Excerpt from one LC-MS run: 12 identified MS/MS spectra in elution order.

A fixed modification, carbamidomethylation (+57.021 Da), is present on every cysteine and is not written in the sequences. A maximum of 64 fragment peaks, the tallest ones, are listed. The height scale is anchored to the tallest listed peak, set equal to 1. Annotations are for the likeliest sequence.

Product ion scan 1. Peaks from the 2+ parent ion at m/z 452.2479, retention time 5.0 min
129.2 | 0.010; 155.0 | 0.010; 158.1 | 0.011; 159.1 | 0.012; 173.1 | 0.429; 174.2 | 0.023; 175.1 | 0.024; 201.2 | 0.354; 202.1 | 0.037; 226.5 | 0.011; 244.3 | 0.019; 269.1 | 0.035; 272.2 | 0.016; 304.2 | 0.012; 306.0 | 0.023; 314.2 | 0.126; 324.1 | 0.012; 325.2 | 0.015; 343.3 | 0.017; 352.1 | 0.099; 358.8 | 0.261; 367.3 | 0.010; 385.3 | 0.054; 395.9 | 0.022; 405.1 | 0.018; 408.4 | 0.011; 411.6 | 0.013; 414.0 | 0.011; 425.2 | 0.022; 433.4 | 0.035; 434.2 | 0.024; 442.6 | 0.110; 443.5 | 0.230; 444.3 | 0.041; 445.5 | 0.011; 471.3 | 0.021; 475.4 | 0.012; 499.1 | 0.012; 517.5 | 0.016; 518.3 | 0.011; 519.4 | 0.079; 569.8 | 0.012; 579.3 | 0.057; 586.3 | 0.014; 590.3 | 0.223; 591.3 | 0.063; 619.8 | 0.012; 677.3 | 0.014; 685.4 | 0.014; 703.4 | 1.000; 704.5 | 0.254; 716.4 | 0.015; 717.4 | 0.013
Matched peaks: 175.1 y1+ +R | 519.4 y4+ +NTE | 590.3 y5+ +A | 703.4 y6+ +L | 352.1 y6++ | 201.2 b2+ +TV | 314.2 b3+ +L | 385.3 b4+ +A | 173.1 a2+ | 471.3 a5+ | 443.5 precursor-H2O++ | 591.3 y5+ iso1 | 704.5 y6+ iso1
Best hit: TVLANTER
How sure: 0.99
Next best: none
Backbone bonds with an ion: 4 of 7
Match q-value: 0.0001
Stretches of unproven order: T1-V2, N5-E7

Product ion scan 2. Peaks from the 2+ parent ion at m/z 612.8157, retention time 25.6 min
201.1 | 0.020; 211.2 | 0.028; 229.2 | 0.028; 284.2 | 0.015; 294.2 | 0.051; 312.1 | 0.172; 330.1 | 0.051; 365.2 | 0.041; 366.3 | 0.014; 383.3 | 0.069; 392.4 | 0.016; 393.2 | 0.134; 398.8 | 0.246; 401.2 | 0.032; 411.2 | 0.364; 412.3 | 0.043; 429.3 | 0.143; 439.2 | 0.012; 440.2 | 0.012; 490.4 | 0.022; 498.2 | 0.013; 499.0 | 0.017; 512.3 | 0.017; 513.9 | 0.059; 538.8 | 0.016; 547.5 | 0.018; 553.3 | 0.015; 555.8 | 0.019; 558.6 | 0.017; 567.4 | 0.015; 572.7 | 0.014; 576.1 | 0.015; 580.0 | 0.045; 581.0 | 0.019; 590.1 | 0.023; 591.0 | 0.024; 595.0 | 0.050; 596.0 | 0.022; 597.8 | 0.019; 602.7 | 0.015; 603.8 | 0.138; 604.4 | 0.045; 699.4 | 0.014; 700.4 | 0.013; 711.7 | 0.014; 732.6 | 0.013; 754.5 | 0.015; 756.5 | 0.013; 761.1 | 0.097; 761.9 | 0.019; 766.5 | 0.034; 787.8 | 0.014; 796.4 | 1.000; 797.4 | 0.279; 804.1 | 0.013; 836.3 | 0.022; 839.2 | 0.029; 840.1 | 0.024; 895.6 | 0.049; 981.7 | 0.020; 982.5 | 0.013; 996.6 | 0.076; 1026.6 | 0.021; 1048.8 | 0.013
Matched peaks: 796.4 y6+ | 398.8 y6++ | 895.6 y7+ +V | 996.6 y8+ +T | 229.2 b2+ +EV | 330.1 b3+ +T | 429.3 b4+ +V | 211.2 b2-H2O+ | 312.1 b3-H2O+ | 411.2 b4-H2O+ | 603.8 precursor-H2O++ | 797.4 y6+ iso1
Best hit: EVTVPPYYTR
How sure: 0.99
Next best: none
Backbone bonds with an ion: 3 of 9
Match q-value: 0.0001
Stretches of unproven order: E1-V2, P5-R10

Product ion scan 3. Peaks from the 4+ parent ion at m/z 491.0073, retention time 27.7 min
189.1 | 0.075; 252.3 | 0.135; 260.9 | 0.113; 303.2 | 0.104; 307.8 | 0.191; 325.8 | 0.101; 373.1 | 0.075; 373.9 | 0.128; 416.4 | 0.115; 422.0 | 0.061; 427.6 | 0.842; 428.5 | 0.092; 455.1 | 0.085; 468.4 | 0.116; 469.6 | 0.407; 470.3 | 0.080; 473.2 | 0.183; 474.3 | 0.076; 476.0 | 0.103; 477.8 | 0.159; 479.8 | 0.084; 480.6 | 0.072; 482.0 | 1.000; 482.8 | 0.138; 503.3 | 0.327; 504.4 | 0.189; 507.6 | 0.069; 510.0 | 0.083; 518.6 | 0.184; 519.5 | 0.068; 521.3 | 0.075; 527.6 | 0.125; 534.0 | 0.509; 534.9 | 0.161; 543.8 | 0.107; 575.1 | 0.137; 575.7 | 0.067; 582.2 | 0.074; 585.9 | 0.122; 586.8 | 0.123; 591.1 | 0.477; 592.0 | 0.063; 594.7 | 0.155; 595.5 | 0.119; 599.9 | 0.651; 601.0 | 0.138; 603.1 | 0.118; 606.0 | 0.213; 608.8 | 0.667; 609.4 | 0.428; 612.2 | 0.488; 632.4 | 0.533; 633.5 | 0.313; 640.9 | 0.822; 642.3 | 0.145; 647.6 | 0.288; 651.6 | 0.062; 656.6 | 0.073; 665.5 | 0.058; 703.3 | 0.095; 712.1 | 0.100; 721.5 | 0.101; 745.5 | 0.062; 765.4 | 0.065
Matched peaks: 303.2 y2+ +RK | 416.4 y3+ +L | 503.3 y4+ +S | 252.3 y4++ | 632.4 y5+ +E | 745.5 y6+ +I | 534.0 y9++ +SAY | 647.6 y11++ +NL | 712.1 y12++ +E | 527.6 b10++ | 665.5 b12++ +YI | 521.3 b5-H2O+ | 765.4 b7-NH3+ | 608.8 b11++ or y16+++
Best hit: HTGKDENLSAYIESLRK
How sure: 0.99
Next best: none
Backbone bonds with an ion: 9 of 16
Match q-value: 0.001
Stretches of unproven order: H1-D5, N7-L8, S9-A10, R16-K17

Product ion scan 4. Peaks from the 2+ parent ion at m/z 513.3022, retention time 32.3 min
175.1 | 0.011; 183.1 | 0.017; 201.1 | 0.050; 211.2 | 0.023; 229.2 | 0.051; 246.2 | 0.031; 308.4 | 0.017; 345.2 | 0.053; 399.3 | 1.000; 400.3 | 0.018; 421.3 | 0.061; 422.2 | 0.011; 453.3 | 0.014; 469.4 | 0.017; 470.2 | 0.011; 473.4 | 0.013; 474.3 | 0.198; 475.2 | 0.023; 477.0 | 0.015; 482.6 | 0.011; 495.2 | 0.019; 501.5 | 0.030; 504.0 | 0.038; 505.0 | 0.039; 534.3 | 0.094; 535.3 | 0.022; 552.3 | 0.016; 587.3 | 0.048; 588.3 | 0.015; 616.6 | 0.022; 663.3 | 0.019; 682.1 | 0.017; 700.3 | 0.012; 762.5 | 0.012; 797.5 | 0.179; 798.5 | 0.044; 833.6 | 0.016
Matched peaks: 175.1 y1+ +R | 246.2 y2+ +A | 345.2 y3+ +V | 474.3 y4+ +E | 587.3 y5+ +I | 797.5 y7+ +PL | 399.3 y7++ | 552.3 b5+ | 211.2 b2-H2O+ | 421.3 b4-H2O+ | 534.3 b5-H2O+ | 201.1 a2+ | 422.2 b4-H2O+ iso1 | 475.2 y4+ iso1 | 588.3 y5+ iso1 | 798.5 y7+ iso1
Best hit: EVPLIEVAR
How sure: 0.99
Next best: none
Backbone bonds with an ion: 6 of 8
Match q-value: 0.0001
Stretches of unproven order: E1-V2, P3-L4

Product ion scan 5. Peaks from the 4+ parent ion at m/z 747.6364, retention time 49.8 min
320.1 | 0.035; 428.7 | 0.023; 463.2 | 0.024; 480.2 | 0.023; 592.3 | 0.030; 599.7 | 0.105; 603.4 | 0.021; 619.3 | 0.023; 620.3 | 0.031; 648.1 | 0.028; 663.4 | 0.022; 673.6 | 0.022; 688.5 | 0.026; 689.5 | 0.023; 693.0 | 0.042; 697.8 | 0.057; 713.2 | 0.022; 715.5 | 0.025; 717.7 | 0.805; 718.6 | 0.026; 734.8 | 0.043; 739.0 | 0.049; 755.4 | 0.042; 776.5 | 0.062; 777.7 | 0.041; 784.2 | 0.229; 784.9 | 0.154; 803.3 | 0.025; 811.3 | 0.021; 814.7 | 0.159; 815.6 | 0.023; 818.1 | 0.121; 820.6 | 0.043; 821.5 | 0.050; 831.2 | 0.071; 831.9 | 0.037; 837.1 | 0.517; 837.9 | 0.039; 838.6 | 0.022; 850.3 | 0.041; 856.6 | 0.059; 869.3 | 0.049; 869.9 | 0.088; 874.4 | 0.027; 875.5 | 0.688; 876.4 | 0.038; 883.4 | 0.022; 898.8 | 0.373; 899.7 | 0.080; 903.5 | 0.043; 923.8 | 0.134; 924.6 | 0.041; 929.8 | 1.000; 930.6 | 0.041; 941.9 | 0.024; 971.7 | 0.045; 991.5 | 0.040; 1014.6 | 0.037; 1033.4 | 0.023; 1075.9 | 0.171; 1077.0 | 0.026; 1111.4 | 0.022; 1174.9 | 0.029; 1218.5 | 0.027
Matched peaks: 688.5 y6+ | 856.6 y8+ +PA | 814.7 y15++ | 898.8 y17++ +PA | 599.7 y17+++ | 991.5 y18++ +W | 1075.9 y20++ +PA | 717.7 y20+++ | 784.2 y22+++ +SL | 818.1 y23+++ +T | 837.1 y24+++ +G | 875.5 y25+++ +D | 929.8 y26+++ +Y | 480.2 b4+ | 463.2 b4-NH3+ | 620.3 b6-H2O+ | 923.8 y26-H2O+++ or y26-NH3+++
Best hit: SNYDGTSLPAWPAPGKKPTYPAALSELR
How sure: 0.99
Next best: none
Backbone bonds with an ion: 11 of 27
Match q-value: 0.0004
Stretches of unproven order: S1-N2, S7-L8, P9-A10, P12-A13, P14-Y20, P21-A22, A23-R28

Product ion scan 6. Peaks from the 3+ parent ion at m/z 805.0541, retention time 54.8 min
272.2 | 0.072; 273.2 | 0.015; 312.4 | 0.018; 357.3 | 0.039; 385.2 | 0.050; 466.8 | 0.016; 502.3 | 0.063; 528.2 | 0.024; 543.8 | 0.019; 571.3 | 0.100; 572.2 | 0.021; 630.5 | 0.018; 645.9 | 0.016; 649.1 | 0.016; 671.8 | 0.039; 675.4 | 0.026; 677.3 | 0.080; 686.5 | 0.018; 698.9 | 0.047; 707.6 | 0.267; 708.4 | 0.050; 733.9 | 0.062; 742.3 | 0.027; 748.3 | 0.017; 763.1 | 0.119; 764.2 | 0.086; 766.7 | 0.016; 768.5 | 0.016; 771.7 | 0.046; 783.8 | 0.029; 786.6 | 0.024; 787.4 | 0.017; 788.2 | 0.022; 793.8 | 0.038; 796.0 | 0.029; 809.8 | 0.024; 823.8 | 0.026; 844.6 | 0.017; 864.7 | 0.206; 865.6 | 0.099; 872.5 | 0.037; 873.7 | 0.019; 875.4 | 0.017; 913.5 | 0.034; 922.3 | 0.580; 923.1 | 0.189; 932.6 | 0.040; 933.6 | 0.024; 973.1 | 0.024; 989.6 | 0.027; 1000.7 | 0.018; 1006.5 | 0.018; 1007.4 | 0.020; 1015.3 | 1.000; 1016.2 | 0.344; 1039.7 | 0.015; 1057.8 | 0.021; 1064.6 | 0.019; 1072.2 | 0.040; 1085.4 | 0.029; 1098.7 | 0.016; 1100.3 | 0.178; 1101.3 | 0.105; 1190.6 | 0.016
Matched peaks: 675.4 y5+ | 932.6 y7+ +PC | 502.3 y8++ +A | 707.6 y12++ | 771.7 y13++ +Q | 864.7 y14++ +W | 922.3 y15++ +D | 1015.3 y16++ +W | 1100.3 y18++ +GL | 272.2 b3+ +DVG | 385.2 b4+ +L | 571.3 b5+ +W | 872.5 b7+ +DW | 572.2 b5+ iso1 | 873.7 b7+ iso1 | 933.6 y7+ iso1
Best hit: DVGLWDWQPTIVAPCPHEHR
How sure: 0.99
Next best: none
Backbone bonds with an ion: 10 of 19
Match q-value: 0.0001
Stretches of unproven order: D1-V2, P9-V12, P14-C15, P16-R20

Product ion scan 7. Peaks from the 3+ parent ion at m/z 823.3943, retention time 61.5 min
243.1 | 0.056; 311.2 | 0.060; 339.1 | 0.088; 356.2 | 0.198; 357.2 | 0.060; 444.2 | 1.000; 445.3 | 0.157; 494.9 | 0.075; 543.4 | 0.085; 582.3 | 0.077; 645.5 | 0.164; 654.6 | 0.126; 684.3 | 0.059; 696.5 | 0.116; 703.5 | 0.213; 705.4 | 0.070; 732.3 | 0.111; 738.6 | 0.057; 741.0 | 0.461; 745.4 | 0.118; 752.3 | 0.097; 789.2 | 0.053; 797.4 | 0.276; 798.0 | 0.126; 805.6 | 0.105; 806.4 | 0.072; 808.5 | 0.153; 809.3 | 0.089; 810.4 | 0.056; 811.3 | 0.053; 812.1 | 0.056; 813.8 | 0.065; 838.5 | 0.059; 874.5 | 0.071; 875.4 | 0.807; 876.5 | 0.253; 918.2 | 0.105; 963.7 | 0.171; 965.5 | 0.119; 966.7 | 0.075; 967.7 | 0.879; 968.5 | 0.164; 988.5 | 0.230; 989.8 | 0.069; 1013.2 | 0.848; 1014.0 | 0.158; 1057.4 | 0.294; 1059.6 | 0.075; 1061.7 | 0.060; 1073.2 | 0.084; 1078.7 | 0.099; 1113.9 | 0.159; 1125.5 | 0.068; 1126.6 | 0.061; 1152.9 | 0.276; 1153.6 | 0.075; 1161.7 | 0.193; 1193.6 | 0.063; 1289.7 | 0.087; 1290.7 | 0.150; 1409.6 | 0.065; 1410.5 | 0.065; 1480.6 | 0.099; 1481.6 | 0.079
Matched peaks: 444.2 y4+ | 543.4 y5+ +V | 703.5 y6+ +C | 875.4 y8+ +GD | 988.5 y9+ +L | 494.9 y9++ | 1059.6 y10+ +A | 752.3 y14++ | 1057.4 y19++ | 1113.9 y20++ +L | 243.1 b2+ +NQ | 356.2 b3+ +L | 582.3 b5+ +PE | 745.4 b6+ +Y | 965.5 b8+ +GY | 1078.7 b9+ +L | 1193.6 b10+ +D | 1409.6 b12+ +SE | 705.4 b12++ | 1480.6 b13+ +A | 741.0 b13++ | 797.4 b14++ +L | 963.7 b17++ +GDC | 1013.2 b18++ +V | 1161.7 b21++ +PSL | 339.1 b3-NH3+ | 874.5 b16-H2O++ | 357.2 b3+ iso1 | 445.3 y4+ iso1 | 876.5 y8+ iso1 | 966.7 b8+ iso1 | 1410.5 b12+ iso1 | 1481.6 b13+ iso1
Best hit: NQLPEYGYLDSEALGDCVPSLK
How sure: 0.99
Next best: none
Backbone bonds with an ion: 14 of 21
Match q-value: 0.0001
Stretches of unproven order: N1-Q2, P4-E5, G7-Y8, S11-E12, G15-D16, P19-L21

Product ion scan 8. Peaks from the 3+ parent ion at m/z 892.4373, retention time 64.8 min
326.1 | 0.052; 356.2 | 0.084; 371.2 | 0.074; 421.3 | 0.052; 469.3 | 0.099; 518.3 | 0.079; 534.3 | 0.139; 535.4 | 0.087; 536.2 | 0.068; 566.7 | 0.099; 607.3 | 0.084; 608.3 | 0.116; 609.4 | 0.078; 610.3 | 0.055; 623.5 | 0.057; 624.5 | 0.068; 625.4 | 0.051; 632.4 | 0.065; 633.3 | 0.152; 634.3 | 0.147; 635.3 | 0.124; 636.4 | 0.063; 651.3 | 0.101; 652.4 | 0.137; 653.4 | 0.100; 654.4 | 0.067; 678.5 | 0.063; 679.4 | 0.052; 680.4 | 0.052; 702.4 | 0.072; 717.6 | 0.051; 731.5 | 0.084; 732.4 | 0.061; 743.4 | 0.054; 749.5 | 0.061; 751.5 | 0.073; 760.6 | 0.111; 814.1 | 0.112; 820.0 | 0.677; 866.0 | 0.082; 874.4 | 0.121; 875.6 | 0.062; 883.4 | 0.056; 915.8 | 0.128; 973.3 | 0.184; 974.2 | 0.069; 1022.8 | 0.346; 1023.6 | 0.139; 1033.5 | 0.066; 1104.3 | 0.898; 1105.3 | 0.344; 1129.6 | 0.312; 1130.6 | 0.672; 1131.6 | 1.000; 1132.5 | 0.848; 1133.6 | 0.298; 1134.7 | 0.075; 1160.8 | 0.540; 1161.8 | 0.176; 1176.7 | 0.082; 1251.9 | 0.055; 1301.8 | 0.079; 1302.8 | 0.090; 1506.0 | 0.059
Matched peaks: 702.4 y6+ | 866.0 y15++ | 915.8 y16++ +V | 973.3 y17++ +D | 1022.8 y18++ +V | 1104.3 y19++ +Y | 1160.8 y20++ +L | 820.0 y21+++ +H | 356.2 b3+ +FAH | 469.3 b4+ +L | 632.4 b5+ +Y | 731.5 b6+ +V | 651.3 y11-NH3++ or y11-H2O++
Best hit: FAHLYVDVNQAVDCLLDQGDARR
How sure: 0.90
Next best: none
Backbone bonds with an ion: 8 of 22
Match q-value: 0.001
Stretches of unproven order: F1-A2, N9-D17, Q18-R23

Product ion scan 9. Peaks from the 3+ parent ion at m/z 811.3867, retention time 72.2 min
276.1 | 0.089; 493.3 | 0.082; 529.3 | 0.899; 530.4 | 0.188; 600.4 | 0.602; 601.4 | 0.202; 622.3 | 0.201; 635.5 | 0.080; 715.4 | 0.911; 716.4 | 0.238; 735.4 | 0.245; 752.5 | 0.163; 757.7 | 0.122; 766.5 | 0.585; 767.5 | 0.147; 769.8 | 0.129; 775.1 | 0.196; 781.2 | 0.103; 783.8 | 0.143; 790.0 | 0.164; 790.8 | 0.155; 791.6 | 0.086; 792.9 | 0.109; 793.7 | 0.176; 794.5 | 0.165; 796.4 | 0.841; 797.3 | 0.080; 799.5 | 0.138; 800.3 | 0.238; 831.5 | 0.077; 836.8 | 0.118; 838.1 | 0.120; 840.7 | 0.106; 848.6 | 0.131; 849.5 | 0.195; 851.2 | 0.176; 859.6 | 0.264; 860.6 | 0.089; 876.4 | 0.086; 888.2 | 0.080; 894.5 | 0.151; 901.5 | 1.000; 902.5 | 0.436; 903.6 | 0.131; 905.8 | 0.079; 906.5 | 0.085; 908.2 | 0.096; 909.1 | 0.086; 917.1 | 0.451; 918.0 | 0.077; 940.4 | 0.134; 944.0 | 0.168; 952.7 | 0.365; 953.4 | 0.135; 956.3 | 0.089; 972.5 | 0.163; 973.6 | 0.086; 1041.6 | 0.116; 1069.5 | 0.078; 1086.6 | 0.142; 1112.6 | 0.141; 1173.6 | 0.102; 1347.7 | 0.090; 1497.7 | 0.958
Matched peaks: 529.3 y5+ | 600.4 y6+ +A | 715.4 y7+ +D | 901.5 y8+ +W | 972.5 y9+ +A | 1086.6 y10+ +N | 1173.6 y11+ +S | 769.8 y14++ +FAF | 956.3 y18++ | 276.1 b2+ +FK | 781.2 b7+ | 894.5 b8+ +I | 1041.6 b9+ +F | 1112.6 b10+ +A | 766.5 b14++ | 859.6 b15++ +W | 917.1 b16++ +D | 952.7 b17++ +A | 1069.5 y10-NH3+ | 876.4 b8-H2O+ | 530.4 y5+ iso1 | 601.4 y6+ iso1 | 716.4 y7+ iso1 | 902.5 y8+ iso1 | 973.6 y9+ iso1
Best hit: FKMDGDSIFAFSNAWDAPLGSR
How sure: 0.90
Next best: none
Backbone bonds with an ion: 13 of 21
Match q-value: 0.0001
Stretches of unproven order: F1-K2, M3-D4, G5-S7, P18-R22

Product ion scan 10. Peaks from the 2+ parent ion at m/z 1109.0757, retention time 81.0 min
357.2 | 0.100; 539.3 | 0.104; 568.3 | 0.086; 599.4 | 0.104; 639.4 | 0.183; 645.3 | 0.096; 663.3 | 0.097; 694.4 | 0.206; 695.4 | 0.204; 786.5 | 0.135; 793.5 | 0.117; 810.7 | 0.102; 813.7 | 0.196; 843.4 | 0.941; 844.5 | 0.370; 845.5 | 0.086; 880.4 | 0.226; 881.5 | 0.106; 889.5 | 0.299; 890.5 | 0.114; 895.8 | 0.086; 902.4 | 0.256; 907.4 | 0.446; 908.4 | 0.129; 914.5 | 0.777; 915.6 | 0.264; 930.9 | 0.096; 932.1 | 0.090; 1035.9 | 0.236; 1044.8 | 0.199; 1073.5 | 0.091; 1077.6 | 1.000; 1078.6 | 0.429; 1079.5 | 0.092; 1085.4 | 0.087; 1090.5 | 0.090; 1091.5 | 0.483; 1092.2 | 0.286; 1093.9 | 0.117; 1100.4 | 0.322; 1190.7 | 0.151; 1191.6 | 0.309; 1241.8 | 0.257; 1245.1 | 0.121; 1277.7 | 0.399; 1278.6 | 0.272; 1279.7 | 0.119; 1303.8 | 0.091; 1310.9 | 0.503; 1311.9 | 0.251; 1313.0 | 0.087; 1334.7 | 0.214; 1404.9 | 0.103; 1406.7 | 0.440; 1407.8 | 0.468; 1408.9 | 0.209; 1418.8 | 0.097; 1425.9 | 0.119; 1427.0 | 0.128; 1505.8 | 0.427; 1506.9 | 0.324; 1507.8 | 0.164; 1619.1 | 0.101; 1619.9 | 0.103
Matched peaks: 568.3 y4+ | 639.4 y5+ +A | 786.5 y6+ +F | 843.4 y7+ +G | 914.5 y8+ +A | 1077.6 y9+ +Y | 539.3 y9++ | 1190.7 y10+ +L | 1277.7 y11+ +S | 1406.7 y12+ +E | 1505.8 y13+ +V | 357.2 b3+ +INE | 599.4 b5+ +LE | 1303.8 b11+ | 694.4 b6-H2O+ | 793.5 b7-H2O+ | 1100.4 precursor-H2O++ | 844.5 y7+ iso1 | 915.6 y8+ iso1 | 1078.6 y9+ iso1 | 1278.6 y11+ iso1 | 1407.8 y12+ iso1 | 1506.9 y13+ iso1
Best hit: INELEIVESLYAGFAQQHR
How sure: 0.90
Next best: none
Backbone bonds with an ion: 12 of 18
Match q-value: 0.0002
Stretches of unproven order: I1-E3, L4-E5, Q16-R19

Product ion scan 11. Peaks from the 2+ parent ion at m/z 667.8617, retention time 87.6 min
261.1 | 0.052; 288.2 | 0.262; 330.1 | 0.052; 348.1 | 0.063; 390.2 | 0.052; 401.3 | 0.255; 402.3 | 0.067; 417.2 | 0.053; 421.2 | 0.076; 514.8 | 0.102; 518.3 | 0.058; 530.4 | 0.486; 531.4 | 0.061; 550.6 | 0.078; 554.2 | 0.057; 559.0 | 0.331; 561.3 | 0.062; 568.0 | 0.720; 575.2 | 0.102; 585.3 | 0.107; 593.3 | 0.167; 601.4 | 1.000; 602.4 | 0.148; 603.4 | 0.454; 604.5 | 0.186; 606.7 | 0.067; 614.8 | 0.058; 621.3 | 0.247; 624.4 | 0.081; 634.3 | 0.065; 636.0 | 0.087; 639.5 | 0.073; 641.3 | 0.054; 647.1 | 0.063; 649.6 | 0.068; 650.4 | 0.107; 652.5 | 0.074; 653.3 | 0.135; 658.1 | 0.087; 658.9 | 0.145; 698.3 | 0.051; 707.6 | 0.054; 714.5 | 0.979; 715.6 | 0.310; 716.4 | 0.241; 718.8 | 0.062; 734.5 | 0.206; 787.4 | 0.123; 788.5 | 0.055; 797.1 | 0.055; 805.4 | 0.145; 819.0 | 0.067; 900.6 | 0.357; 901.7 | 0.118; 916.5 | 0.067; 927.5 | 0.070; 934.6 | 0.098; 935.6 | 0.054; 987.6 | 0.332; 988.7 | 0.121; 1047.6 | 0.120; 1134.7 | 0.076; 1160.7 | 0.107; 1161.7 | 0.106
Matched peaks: 288.2 y2+ +LR | 401.3 y3+ +L | 530.4 y4+ +E | 601.4 y5+ +A | 714.5 y6+ +I | 900.6 y7+ +W | 987.6 y8+ +S | 1134.7 y9+ +M(ox) | 568.0 y9++ | 624.4 y10++ +L | 348.1 b3+ +SLM(ox) | 621.3 b5+ +SW | 734.5 b6+ +I | 805.4 b7+ +A | 934.6 b8+ +E | 1047.6 b9+ +L | 1160.7 b10+ +L | 559.0 y9-H2O++ | 330.1 b3-H2O+ | 417.2 b4-H2O+ | 603.4 b5-H2O+ | 787.4 b7-H2O+ | 916.5 b8-H2O+ | 593.3 a5+ | 658.9 precursor-H2O++ | 402.3 y3+ iso1 | 531.4 y4+ iso1 | 602.4 y5+ iso1 | 604.5 b5-H2O+ iso1 | 715.6 y6+ iso1 | 788.5 b7-H2O+ iso1 | 901.7 y7+ iso1 | 935.6 b8+ iso1 | 988.7 y8+ iso1
Best hit: SLM(ox)SWIAELLR
How sure: 0.99
Next best: none
Backbone bonds with an ion: 10 of 10
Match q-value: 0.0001
Stretches of unproven order: none

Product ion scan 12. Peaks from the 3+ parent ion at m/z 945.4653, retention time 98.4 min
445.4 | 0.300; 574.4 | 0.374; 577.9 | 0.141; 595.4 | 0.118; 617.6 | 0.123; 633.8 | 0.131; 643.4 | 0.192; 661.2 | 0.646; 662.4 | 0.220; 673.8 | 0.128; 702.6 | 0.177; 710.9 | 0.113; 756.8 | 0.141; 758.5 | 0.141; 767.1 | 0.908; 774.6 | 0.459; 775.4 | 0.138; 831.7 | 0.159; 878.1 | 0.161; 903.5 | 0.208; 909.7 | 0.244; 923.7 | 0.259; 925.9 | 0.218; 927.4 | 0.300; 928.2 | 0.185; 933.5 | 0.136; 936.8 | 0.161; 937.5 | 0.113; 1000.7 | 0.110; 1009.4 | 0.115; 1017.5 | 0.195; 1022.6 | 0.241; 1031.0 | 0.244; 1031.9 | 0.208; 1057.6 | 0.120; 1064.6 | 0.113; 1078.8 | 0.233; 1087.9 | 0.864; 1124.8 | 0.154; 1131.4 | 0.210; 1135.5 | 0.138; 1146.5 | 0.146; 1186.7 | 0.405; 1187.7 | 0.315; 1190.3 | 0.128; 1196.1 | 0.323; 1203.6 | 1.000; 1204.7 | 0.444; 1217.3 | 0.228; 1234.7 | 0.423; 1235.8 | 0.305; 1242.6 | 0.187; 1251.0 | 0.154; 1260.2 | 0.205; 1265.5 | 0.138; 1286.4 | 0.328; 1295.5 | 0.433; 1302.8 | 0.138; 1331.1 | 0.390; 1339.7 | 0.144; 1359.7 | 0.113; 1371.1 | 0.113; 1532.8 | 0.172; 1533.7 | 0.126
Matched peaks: 445.4 y4+ | 574.4 y5+ +E | 661.2 y6+ +S | 774.6 y7+ +L | 903.5 y8+ +E | 1017.5 y9+ +N | 1203.6 y11+ +GE | 1302.8 y12+ +V | 1064.6 b9+ | 1135.5 b10+ +A | 1234.7 b11+ +V | 1532.8 b14+ +LNA | 767.1 b14++ | 909.7 b17++ +VGE | 1031.0 b19++ +NE | 1087.9 b20++ +L | 1131.4 b21++ +S | 1295.5 b24++ +EQA | 1331.1 b25++ +A | 643.4 y6-H2O+ | 1078.8 b20-H2O++ | 933.5 b8-H2O+ or y18-H2O++ | 1186.7 b22-H2O++ or y11-NH3+ | 1286.4 b24-H2O++ or y24++ | 662.4 y6+ iso1 | 1204.7 y11+ iso1 | 1235.8 b11+ iso1 | 1533.7 b14+ iso1
Best hit: DFFDFHAALAVLNAVGENELSEQAAR
How sure: 0.99
Next best: none
Backbone bonds with an ion: 13 of 25
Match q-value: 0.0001
Stretches of unproven order: D1-L9, L12-A14, G16-E17, Q23-A24

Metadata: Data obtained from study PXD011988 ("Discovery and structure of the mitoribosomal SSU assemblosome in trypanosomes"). Sample source (organism): Trypanosoma brucei brucei TREU927. The sample: strain: TREU927; material: affinity-purified mitoribosomal small subunit assembly intermediate. The protease here was trypsin. The measurements were made on LTQ Orbitrap Elite. Fragment tolerance: 0.5 m/z.